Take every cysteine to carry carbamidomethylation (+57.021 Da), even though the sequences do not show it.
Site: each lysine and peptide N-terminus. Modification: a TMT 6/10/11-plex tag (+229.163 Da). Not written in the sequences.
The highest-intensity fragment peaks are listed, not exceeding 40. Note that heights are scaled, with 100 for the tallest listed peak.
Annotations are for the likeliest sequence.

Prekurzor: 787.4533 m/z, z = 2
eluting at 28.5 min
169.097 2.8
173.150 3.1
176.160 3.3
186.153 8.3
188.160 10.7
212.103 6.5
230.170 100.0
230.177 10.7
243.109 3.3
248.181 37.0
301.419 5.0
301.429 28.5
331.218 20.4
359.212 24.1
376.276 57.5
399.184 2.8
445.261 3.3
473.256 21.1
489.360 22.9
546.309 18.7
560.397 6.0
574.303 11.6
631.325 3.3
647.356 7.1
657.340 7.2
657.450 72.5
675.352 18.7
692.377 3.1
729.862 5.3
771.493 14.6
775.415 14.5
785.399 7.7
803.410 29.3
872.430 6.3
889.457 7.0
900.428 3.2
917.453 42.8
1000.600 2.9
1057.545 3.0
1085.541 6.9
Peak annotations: 376.276 (y1 +K), 489.360 (y2 +L), 560.397 (y3 +A), 657.450 (y4 +P), 771.493 (y5 +N), 1000.600 (y7 +TQ), 359.212 (b1 +E), 473.256 (b2 +N), 574.303 (b3 +T), 675.352 (b4 +T), 803.410 (b5 +Q), 917.453 (b6 +N), 1085.541 (b8 +PA), 657.340 (b4-H2O), 785.399 (b5-H2O), 900.428 (b6-NH3), 331.218 (a1), 445.261 (a2), 546.309 (a3), 647.356 (a4), 775.415 (a5), 889.457 (a6), 1057.545 (a8), 169.097 (int(PA)), 212.103 (int(NP)), 243.109 (int(QN)), 230.170 (whole tag)
Assignment: ENTTQNPALK
Est. probability: 99%
Mods: only the fixed ones | Mass error: +2.8 ppm | Cleavages seen: 9 of 9 | Observed mass: 1572.892 Da | Stretches of unproven order: none

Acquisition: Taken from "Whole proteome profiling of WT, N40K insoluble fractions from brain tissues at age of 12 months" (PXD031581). Sample organism: Mus musculus. Experimental condition: run type: fraction series; material: hippocampus; time: 12 months of age; extract: RIPA-insoluble fraction (8 M urea, 2% SDS); tmt mix: wild type and N40K transgenic; fraction: 35. Protein digestion was performed with trypsin. Instrument: Q Exactive HF (fragmentation by HCD).